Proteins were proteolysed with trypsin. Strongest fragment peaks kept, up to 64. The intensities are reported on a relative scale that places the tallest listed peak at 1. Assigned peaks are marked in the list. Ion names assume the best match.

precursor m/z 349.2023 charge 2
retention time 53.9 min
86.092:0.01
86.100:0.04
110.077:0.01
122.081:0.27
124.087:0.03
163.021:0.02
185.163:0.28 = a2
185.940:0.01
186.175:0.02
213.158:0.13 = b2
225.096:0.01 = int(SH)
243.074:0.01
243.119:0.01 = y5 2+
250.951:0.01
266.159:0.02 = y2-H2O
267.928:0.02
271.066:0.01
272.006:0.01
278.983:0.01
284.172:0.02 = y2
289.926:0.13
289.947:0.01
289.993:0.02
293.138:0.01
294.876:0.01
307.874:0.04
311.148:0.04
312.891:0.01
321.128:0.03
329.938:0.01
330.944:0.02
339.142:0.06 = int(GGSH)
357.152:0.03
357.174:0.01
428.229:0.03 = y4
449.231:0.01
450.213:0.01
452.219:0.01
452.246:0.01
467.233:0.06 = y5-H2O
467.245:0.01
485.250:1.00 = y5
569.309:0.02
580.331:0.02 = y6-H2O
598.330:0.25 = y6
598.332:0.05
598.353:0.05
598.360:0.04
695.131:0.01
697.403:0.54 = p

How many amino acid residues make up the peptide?
Number of residues: 7.

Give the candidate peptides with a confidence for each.
VLGGSHK
Match probability: 95%
Could also be: none found